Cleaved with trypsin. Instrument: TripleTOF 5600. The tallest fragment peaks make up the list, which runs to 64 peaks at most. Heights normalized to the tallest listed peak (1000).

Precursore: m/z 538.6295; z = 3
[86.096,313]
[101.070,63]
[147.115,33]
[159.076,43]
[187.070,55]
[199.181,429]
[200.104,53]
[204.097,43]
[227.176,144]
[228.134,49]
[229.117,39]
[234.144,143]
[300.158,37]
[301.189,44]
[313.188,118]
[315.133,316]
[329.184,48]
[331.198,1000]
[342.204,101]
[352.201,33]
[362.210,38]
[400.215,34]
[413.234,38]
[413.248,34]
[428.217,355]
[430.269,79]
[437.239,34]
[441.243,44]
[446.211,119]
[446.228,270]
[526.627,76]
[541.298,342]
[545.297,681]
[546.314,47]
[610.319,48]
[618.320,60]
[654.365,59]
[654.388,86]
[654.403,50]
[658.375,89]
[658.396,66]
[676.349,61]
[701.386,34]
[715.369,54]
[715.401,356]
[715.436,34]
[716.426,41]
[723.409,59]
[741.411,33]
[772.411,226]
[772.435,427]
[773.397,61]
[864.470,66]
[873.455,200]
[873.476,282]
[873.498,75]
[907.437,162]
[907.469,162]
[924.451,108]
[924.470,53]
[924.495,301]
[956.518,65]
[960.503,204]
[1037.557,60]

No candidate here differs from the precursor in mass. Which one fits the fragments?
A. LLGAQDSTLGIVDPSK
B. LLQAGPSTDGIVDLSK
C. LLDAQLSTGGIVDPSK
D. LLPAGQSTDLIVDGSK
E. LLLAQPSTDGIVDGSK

Option: C; peptide: LLDAQLSTGGIVDPSK. Match counts for b and y ions: 9 for A, 3 for B, 18 for C, 4 for D and 4 for E.

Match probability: 0.99
Marked peaks:
* 86.096 = immonium L/I
* 101.070 = immonium Q
* 147.115 = y1+
* 159.076 = internal TG
* 199.181 = a2+
* 200.104 = internal AQ
* 227.176 = b2+
* 228.134 = internal GGI
* 234.144 = y2+
* 300.158 = internal LDA
* 313.188 = y3-H2O+
* 315.133 = internal DAQ
* 329.184 = internal QLS
* 331.198 = y3+
* 342.204 = b3+
* 413.234 = b4+
* 428.217 = y4-H2O+
* 437.239 = y9++
* 446.228 = y4+
* 541.298 = b5+
* 545.297 = y5+
* 654.388 = b6+
* 658.375 = y6+
* 715.401 = y7+
* 723.409 = b7-H2O+
* 741.411 = b7+
* 772.411 = y8+
* 873.476 = y9+
* 956.518 = b10+
* 960.503 = y10+